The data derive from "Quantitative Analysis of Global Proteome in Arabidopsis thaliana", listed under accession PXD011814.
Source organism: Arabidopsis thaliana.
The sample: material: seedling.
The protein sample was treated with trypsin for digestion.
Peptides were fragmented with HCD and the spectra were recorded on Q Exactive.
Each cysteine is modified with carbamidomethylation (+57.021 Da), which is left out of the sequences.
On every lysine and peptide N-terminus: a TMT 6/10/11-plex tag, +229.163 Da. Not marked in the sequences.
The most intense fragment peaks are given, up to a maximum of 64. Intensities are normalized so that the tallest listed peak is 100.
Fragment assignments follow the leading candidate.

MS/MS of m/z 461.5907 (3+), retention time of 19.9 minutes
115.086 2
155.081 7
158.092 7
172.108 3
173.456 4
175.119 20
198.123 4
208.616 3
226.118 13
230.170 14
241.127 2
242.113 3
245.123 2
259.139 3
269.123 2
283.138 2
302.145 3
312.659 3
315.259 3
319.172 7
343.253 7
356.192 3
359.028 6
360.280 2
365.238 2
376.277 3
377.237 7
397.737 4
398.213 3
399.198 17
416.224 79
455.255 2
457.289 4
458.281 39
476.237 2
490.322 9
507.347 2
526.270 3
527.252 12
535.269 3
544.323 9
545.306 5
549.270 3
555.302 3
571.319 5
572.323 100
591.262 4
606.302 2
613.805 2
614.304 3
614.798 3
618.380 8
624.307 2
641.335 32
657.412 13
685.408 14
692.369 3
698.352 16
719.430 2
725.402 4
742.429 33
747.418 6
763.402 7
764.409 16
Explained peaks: 175.12: y1; 319.17: y3; 416.22: y4; 208.62: y4^2; 641.34: y6; 698.35: y7; 343.25: b1; 458.28: b2; 572.32: b3; 685.41: b4; 742.43: b5; 158.09: y1-NH3; 245.12: y2-NH3; 302.15: y3-NH3; 398.21: y4-H2O; 399.20: y4-NH3; 526.27: y5-H2O; 527.25: y5-NH3; 624.31: y6-NH3; 312.66: y6-NH3^2; 555.30: b3-NH3; 725.40: b5-NH3; 315.26: a1; 544.32: a3; 657.41: a4; 155.08: int. GP; 198.12: int. PQ-CO; 226.12: int. PQ; 242.11: int. PGS; 283.14: int. GPQ; 230.17: tag ion
Possible sequences:
  LDNLGPQPGSR (99%)
Formula: C56[13C]4H100N17[15N]O19; Monoisotopic mass: 1381.7517 Da; Precursor error: -1.0 ppm; Matched intensity: 78%; Bonds covered: 8 of 10; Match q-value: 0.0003; Precursor neutral mass: 1381.750 Da; Order taken from the database: P6-Q7, G9-S10